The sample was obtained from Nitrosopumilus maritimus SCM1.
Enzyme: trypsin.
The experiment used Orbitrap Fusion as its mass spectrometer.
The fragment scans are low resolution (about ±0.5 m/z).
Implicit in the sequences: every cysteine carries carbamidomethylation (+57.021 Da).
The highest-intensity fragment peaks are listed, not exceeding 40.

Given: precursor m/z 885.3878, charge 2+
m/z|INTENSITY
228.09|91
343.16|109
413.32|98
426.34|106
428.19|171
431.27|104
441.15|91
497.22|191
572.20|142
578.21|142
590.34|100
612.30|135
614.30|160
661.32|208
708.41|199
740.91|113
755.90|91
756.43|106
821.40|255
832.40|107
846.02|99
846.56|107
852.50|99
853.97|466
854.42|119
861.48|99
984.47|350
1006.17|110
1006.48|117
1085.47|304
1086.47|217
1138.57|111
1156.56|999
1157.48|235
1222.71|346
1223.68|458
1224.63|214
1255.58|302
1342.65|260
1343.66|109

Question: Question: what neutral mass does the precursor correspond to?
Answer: 1768.761 Da [(m/z − 1.00728) × 2].

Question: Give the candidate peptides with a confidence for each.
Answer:
1) DSGPASVATYCAEEQGK: firm

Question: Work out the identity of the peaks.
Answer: 428.19: b5, 497.22: b6-18, 572.20: y5-18, 590.34: y5, 614.30: b7, 661.32: y6, 755.90: y14(2+), 821.40: y7, 984.47: y8, 1085.47: y9, 1086.47: y9 M+1, 1138.57: y10-18, 1156.56: y10, 1157.48: y10 M+1, 1255.58: y11, 1342.65: y12, 1343.66: y12 M+1

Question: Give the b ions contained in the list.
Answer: b5 and b7.

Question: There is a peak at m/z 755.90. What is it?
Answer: The annotation at m/z 755.90 is y14(2+), which stands for the last 14 residues (PASVATYCAEEQGK), charge 2+.